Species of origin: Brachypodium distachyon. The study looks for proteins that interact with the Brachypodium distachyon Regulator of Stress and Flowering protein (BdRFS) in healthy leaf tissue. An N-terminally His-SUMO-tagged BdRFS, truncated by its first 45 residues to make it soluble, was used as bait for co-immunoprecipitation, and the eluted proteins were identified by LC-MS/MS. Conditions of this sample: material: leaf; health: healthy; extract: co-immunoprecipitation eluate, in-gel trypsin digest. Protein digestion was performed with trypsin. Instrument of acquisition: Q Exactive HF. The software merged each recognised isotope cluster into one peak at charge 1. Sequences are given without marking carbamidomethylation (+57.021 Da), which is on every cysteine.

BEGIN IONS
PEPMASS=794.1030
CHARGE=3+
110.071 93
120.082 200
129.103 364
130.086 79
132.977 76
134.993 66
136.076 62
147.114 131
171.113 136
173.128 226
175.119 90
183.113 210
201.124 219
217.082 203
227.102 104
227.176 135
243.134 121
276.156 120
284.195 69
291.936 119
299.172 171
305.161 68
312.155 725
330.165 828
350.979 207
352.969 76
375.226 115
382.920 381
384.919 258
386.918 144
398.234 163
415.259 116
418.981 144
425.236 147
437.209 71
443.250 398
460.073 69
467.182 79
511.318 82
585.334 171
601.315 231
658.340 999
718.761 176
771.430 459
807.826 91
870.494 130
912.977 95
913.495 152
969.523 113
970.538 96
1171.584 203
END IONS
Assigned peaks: 147.114 -> y1, 276.156 -> y2, 375.226 -> y3, 601.315 -> y5, 658.340 -> y6, 771.430 -> y7, 870.494 -> y8, 1171.584 -> y11, 912.977 -> y17++, 969.523 -> y18++, 201.124 -> b2, 330.165 -> b3, 443.250 -> b4, 129.103 -> y1-H2O, 130.086 -> y1-NH3, 183.113 -> b2-H2O, 312.155 -> b3-H2O, 425.236 -> b4-H2O, 173.128 -> a2, 171.113 -> internal LG, 217.082 -> internal SE, 227.102 -> internal PE, 227.176 -> internal LL, 243.134 -> internal EL, 284.195 -> internal LLG, 299.172 -> internal GIQ
What it could be:
#1 LSELLGIQVQKADDVIGPEVEK	high
Elemental formula: C105H178N26O36; Calculated mass: 2379.2897 Da; Explained intensity: 67%; Bonds covered: 12 of 21; From protein: Phosphoglycerate kinase (LOC100831948, I1HI25); Location: 157-178; Protein's organism: Brachypodium distachyon; Order not fixed by the main ion series: L1-S2, G6-K11, A12-D14, P18-E19